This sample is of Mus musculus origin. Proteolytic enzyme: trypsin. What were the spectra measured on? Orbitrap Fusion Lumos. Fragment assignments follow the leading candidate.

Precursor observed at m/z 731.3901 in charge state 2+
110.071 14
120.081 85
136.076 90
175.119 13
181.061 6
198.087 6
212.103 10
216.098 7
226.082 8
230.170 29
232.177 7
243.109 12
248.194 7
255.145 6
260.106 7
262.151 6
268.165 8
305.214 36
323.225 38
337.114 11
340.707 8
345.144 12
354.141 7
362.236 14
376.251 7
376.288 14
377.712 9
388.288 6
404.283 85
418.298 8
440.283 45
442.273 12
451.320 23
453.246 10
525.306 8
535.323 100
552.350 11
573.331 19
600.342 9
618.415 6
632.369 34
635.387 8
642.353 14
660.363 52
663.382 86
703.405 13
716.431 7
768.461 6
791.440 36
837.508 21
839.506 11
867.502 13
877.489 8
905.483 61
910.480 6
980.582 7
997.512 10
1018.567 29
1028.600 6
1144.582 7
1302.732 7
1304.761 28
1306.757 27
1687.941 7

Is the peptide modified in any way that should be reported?
Yes, namely a TMTpro tag on the N-terminus.

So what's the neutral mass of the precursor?
Evaluating 2 × (m/z − 1.00728) gives 1460.766 Da.

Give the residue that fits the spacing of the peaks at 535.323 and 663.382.
That is a gap of 128.059, so it matches glutamine (Q) (residue mass 128.059).

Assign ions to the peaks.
[(345.144, "y2+ +YY"), (404.283, "b1+ +(tmtpro)-V"), (535.323, "b2+ +M"), (663.382, "b3+ +Q"), (791.440, "b4+ +Q"), (905.483, "b5+ +N"), (1018.567, "b6+ +L"), (376.288, "a1+"), (635.387, "a3+"), (877.489, "a5+"), (136.076, "Y immonium"), (305.214, "whole tag")]

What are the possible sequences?
(tmtpro)-VMQQNLVYY (prob. 0.99)

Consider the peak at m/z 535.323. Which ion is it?
The peak at m/z 535.323 is b2+: the first 2 residues (VM), charge 1+.

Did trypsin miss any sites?
Zero.

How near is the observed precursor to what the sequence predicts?
Since the calculated m/z is 731.3902, the error works out to -0.1 ppm.

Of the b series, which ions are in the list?
b1, b2, b3, b4, b5 and b6.